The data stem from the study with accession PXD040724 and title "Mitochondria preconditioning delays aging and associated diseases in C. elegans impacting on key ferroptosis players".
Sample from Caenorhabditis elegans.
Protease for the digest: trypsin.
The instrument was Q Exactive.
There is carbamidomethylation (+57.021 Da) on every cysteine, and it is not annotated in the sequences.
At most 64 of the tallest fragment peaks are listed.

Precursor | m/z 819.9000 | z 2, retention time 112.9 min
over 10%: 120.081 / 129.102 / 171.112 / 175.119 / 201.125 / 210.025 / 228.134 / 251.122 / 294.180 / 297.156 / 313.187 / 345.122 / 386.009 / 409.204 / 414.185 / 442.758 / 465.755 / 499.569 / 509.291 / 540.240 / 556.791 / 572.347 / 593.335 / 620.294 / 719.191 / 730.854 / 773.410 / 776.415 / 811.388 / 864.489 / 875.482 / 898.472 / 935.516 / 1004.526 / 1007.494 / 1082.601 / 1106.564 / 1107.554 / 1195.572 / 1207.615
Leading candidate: VATCTVNNWALDFK, probability 0.99
Modifications: only the fixed ones
Chemical formula: C73H111N19O22S
Error: -1.1 ppm
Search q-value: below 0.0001
Source protein: Glutamine-dependent NAD(+) synthetase (qns-1, Q9XXK6)
Protein positions: 10-23
Protein's organism: Caenorhabditis elegans
Observed mass: 1637.785 Da
Order not fixed by the main ion series: V1-A2, T3-C4, N7-W9, A10-L11, F13-K14
Fragment annotation:
m/z 294.180: y2
m/z 409.204: y3
m/z 593.335: y5
m/z 1007.494: y8
m/z 1106.564: y9
m/z 1207.615: y10
m/z 171.112: b2
m/z 129.102: y1-H2O
m/z 414.185: b4-H2O
m/z 811.388: p-NH3^2
m/z 120.081: immonium F